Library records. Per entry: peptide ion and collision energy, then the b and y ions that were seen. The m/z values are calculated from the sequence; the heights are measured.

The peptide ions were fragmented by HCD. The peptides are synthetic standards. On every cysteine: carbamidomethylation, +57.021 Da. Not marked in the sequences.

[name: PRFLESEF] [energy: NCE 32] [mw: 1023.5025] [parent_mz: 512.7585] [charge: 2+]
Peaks
166.086(100) = y1
254.161(14) = b2
257.660(2) = b4(2+)
295.129(2) = y2
322.182(9) = b5(2+)
365.698(10) = b6(2+)
382.161(1) = y3
401.230(8) = b3
430.219(3) = b7(2+)
514.314(23) = b4
643.356(64) = b5
730.388(43) = b6
859.431(77) = b7
927.457(1) = y7
END

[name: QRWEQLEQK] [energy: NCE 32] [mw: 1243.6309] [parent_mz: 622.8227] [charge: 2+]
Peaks
147.113(32) = y1
259.153(4) = y4(2+)
275.171(31) = y2
285.167(10) = b2
364.677(13) = b5(2+)
404.214(10) = y3
421.219(6) = b6(2+)
471.246(3) = b3
485.741(7) = b7(2+)
517.298(10) = y4
549.770(3) = b8(2+)
558.793(2) = y8(2+)
600.289(28) = b4
645.357(6) = y5
728.347(45) = b5
774.399(3) = y6
841.432(41) = b6
960.479(7) = y7
970.474(100) = b7
1098.533(26) = b8
END

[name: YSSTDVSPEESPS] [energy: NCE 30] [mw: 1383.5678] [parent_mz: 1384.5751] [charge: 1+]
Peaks
203.103(22) = y2
251.103(10) = b2
290.135(17) = y3
554.209(19) = b5
645.273(100) = y6
653.278(9) = b6
732.305(21) = y7
740.310(15) = b7
1182.480(9) = b11
END

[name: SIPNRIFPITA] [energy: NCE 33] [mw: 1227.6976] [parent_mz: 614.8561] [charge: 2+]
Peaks
191.103(100) = y2
201.123(27) = b2
284.664(1) = b5(2+)
304.187(2) = y3
341.206(2) = b6(2+)
401.239(28) = y4
412.219(1) = b4
414.740(11) = b7(2+)
463.266(26) = b8(2+)
514.798(7) = y9(2+)
519.808(1) = b9(2+)
548.308(4) = y5
568.320(13) = b5
570.332(2) = b10(2+)
681.404(12) = b6
828.473(64) = b7
925.525(9) = b8
931.536(3) = y8
1028.589(50) = y9
1038.609(41) = b9
END

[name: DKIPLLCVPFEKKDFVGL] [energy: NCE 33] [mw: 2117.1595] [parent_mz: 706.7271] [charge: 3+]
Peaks
132.102(5) = y1
189.123(9) = y2
244.129(100) = b2
288.192(3) = y3
357.213(85) = b3
420.736(1) = b7(2+)
454.266(1) = b4
567.350(5) = b5
590.324(12) = y10(2+)
639.858(2) = y11(2+)
678.382(7) = y6
680.434(5) = b6
719.874(3) = y12(2+)
776.416(7) = y13(2+)
806.477(5) = y7
832.958(3) = y14(2+)
840.465(4) = b7
881.484(36) = y15(2+)
935.520(3) = y8
938.026(4) = y16(2+)
939.533(2) = b8
1082.588(2) = y9
1179.641(29) = y10
1278.709(2) = y11
1438.740(2) = y12
END

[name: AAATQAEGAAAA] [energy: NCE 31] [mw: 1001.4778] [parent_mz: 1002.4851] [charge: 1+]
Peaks
143.081(24) = b2
214.119(53) = b3
315.166(40) = b4
443.225(100) = b5
514.262(86) = b6
643.305(36) = b7
700.326(84) = b8
771.363(65) = b9
842.400(52) = b10
END

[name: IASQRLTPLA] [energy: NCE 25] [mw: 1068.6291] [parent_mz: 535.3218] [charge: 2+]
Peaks
185.128(26) = b2
203.139(4) = y2
272.160(4) = b3
300.192(100) = y3
385.730(11) = b7(2+)
401.239(8) = y4
434.256(60) = b8(2+)
443.261(5) = y8(2+)
478.780(6) = y9(2+)
490.798(48) = b9(2+)
556.320(3) = b5
669.404(8) = b6
670.425(7) = y6
770.452(99) = b7
798.483(6) = y7
867.505(9) = b8
885.515(37) = y8
956.552(16) = y9
980.589(4) = b9
END

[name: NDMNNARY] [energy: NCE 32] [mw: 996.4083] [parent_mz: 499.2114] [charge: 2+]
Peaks
182.081(13) = y1
230.077(50) = b2
338.182(10) = y2
361.118(10) = b3
409.219(19) = y3
475.161(2) = b4
523.262(33) = y4
637.305(100) = y5
768.346(83) = y6
883.373(23) = y7
END

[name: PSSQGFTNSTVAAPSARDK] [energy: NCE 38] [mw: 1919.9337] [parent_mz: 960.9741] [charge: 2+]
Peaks
185.092(19) = b2
262.140(2) = y2
272.124(9) = b3
400.183(19) = b4
418.241(6) = y3
457.204(6) = b5
489.278(6) = y4
604.273(7) = b6
673.363(100) = y6
705.320(5) = b7
744.400(49) = y7
815.437(68) = y8
819.363(6) = b8
906.395(2) = b9
914.505(34) = y9
1015.553(34) = y10
1102.585(37) = y11
1216.628(36) = y12
1317.676(42) = y13
1345.638(2) = b14
1464.744(10) = y14
1521.766(20) = y15
1649.824(2) = y16
END

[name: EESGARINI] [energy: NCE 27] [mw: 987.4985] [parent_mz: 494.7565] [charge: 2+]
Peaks
132.102(15) = y1
246.145(13) = y2
259.092(20) = b2
359.229(2) = y3
365.714(11) = y7(2+)
515.330(17) = y4
586.367(14) = y5
630.284(3) = b6
643.389(35) = y6
730.421(100) = y7
743.368(3) = b7
857.411(4) = b8
859.463(4) = y8
END

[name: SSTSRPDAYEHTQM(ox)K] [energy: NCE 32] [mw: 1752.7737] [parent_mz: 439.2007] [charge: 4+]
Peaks
147.113(39) = y1
175.071(73) = b2
294.148(32) = y2
330.660(41) = y5(2+)
395.182(6) = y6(2+)
412.517(3) = y10(3+)
422.207(11) = y3
476.713(9) = y7(2+)
487.552(16) = b13(3+)
493.561(46) = y12(3+)
512.232(23) = y8(2+)
519.252(4) = b5
523.254(94) = y4
527.244(100) = y13(3+)
556.255(41) = y14(3+)
569.745(3) = y9(2+)
616.271(4) = b11(2+)
618.272(10) = y10(2+)
660.313(47) = y5
666.794(3) = b12(2+)
731.332(8) = b7
739.838(8) = y12(2+)
789.356(13) = y6
790.362(8) = y13(2+)
802.369(6) = b8
END

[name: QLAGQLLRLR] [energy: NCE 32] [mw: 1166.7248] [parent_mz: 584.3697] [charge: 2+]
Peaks
175.119(100) = y1
242.150(49) = b2
288.203(26) = y2
313.187(19) = b3
370.208(20) = b4
399.769(4) = y6(2+)
428.280(11) = y7(2+)
444.304(5) = y3
463.798(29) = y8(2+)
498.267(4) = b5
520.340(28) = y9(2+)
557.388(10) = y4
670.472(15) = y5
798.531(5) = y6
855.552(30) = y7
880.536(25) = b8
926.589(59) = y8
993.620(25) = b9
1039.673(5) = y9
END

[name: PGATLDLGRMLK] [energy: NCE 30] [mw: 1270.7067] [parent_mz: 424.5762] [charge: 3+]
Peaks
147.113(47) = y1
155.081(44) = b2
226.119(30) = b3
260.197(29) = y2
327.166(25) = b4
359.226(67) = y6(2+)
391.237(2) = y3
416.739(9) = y7(2+)
440.250(9) = b5
441.246(40) = b9(2+)
473.281(21) = y8(2+)
506.766(15) = b10(2+)
523.805(35) = y9(2+)
555.277(36) = b6
559.324(22) = y10(2+)
587.834(86) = y11(2+)
604.360(79) = y5
717.444(58) = y6
832.471(100) = y7
945.555(30) = y8
1012.524(3) = b10
1046.603(11) = y9
END